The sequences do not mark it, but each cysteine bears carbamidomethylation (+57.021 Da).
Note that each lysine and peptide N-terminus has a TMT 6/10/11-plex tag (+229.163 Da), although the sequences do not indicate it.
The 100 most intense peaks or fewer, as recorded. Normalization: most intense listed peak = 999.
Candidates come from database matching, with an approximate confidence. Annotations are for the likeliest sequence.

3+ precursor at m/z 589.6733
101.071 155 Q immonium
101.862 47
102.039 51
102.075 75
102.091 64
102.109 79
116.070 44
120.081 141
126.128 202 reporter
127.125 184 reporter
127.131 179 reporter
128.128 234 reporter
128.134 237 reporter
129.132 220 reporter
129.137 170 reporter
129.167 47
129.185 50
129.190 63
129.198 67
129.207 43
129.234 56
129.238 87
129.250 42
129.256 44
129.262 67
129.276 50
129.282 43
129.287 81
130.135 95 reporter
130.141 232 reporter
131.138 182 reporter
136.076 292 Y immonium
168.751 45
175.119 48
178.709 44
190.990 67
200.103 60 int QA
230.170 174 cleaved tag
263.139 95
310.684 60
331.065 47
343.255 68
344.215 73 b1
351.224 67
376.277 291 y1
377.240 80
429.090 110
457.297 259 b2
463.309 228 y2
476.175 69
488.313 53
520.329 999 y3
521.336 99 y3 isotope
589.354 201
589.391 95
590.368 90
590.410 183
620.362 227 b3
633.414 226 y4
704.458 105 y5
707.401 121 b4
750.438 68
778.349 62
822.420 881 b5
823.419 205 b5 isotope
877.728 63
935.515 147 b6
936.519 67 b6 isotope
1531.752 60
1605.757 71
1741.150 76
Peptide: NLYSDLQALGSK
Probability: 99%
Calculated monoisotopic mass: 1765.9980 Da; Precursor mass error: +0.0 ppm; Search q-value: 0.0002; Protein: All-trans-retinol 13,14-reductase (Retsat, Q8VHE9); Location: 590-601

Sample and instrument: Organism: Rattus norvegicus. RIPA lysis, TCEP reduction, iodoacetamide alkylation, methanol/chloroform precipitation, trypsin/LysC digestion, TMT10plex labelling and pooling, TiO2 phosphopeptide enrichment; nano RP-LC MS/MS on an LTQ Orbitrap Elite with C18 PepMap columns. Experimental condition: strain: INS-1E; material: cell lysate; medium: Krebs-Ringer bicarbonate HEPES buffer; multiplexed conditions: high glucose 16.7 mM and low glucose 2.5 mM at 5, 30 and 60 min. For digestion, trypsin was used. Spectra were acquired on LTQ Orbitrap Elite.